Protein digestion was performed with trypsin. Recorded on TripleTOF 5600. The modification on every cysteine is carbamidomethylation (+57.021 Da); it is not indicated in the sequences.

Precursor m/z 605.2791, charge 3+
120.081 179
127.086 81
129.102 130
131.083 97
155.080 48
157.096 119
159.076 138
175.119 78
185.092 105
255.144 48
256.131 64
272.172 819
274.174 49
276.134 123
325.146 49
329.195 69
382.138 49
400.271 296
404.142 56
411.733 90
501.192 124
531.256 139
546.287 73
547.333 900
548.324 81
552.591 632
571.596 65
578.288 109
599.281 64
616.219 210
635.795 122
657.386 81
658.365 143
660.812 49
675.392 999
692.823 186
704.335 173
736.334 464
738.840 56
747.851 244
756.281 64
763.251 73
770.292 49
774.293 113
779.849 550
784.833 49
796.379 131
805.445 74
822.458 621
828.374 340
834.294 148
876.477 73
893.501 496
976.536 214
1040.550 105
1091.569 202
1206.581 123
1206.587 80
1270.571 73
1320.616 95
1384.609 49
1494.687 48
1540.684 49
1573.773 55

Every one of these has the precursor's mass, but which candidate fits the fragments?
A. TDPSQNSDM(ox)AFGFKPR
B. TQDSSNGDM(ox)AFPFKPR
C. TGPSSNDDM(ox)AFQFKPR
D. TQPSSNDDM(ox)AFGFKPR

Chosen: C (TGPSSNDDM(ox)AFQFKPR). b and y ions matched to peaks: 7 for A, 5 for B, 21 for C and 7 for D.

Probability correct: 0.99
Peak annotations: 120.081 imm. F | 127.086 internal GP-CO | 131.083 a2 | 155.080 internal GP | 157.096 internal PS-CO | 159.076 b2 | 175.119 y1 | 185.092 internal PS | 255.144 y2-NH3 | 256.131 b3 | 272.172 y2 | 274.174 y4++ | 276.134 internal FQ | 325.146 b4-H2O | 400.271 y3 | 404.142 internal SSND | 411.733 y6++ | 501.192 internal PSSND | 546.287 y9-CH4SO++ | 547.333 y4 | 552.591 y14+++ | 571.596 y15+++ | 578.288 y9++ | 599.281 p-H2O+++ | 616.219 internal PSSNDD | 635.795 y10++ | 658.365 y5-NH3 | 675.392 y5 | 692.823 y11++ | 704.335 y12-CH4SO++ | 736.334 y12++ | 747.851 y13-CH4SO++ | 756.281 b8-H2O | 774.293 b8 | 779.849 y13++ | 796.379 y14-CH4SO++ | 805.445 y6-NH3 | 822.458 y6 | 828.374 y14++ | 876.477 y7-NH3 | 893.501 y7 | 976.536 y8-CH4SO | 1040.550 y8 | 1206.587 y10-CH4SO | 1270.571 y10 | 1384.609 y11 | 1494.687 y13-CH4SO | 1540.684 y13-H2O